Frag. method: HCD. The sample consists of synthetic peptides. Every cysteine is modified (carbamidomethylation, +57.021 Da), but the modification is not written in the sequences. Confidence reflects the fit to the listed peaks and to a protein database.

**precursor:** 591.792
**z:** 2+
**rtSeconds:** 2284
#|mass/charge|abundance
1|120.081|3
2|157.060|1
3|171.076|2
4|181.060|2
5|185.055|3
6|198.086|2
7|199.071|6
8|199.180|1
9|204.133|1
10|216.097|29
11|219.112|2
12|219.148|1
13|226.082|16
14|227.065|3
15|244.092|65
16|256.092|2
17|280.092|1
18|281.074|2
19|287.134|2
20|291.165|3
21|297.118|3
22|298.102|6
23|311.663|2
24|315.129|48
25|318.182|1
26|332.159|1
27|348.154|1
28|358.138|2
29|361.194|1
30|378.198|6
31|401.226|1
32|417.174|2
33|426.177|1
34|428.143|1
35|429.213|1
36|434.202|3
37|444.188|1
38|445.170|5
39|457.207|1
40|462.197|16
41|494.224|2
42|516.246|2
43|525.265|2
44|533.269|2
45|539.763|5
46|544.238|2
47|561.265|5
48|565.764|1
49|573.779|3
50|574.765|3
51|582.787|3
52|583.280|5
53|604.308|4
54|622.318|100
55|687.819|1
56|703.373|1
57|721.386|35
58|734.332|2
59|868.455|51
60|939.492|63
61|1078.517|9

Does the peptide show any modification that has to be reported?
Nope.

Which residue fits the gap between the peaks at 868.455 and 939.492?
A residue mass of 71.037, that of alanine (A), matches the observed gap of 71.037.

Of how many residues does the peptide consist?
A total of 11 residues.

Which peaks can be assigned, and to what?
| m/z | ion |
|---|---|
| 204.133 | y2 +GK |
| 291.165 | y3 +S |
| 378.198 | y4 +S |
| 525.265 | y5 +F |
| 622.318 | y6 +P |
| 311.663 | y6++ |
| 721.386 | y7 +V |
| 361.194 | y7++ |
| 868.455 | y8 +F |
| 939.492 | y9 +A |
| 244.092 | b2 +NE |
| 315.129 | b3 +A |
| 462.197 | b4 +F |
| 561.265 | b5 +V |
| 604.308 | y6-H2O |
| 703.373 | y7-H2O |
| 226.082 | b2-H2O |
| 227.065 | b2-NH3 |
| 297.118 | b3-H2O |
| 298.102 | b3-NH3 |
| 444.188 | b4-H2O |
| 445.170 | b4-NH3 |
| 544.238 | b5-NH3 |
| 216.097 | a2 |
| 287.134 | a3 |
| 434.202 | a4 |
| 533.269 | a5 |
| 582.787 | precursor-H2O++ |
| 583.280 | precursor-NH3++ |
| 219.112 | internal AF |
| 318.182 | internal AFV |
| 332.159 | internal PFS |
| 348.154 | internal EAF |
| 120.081 | imm(F) |

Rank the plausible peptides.
NEAFVPFSSGK
Confidence: 0.99

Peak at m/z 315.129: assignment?
The annotation at m/z 315.129 is b3, which stands for the first 3 residues (NEA), charge 1+.

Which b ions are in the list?
b2, b3, b4 and b5.

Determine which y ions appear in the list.
y2, y3, y4, y5, y6, y7, y8 and y9.

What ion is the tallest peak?
That peak, m/z 622.318, is y6: the last 6 residues (PFSSGK), charge 1+.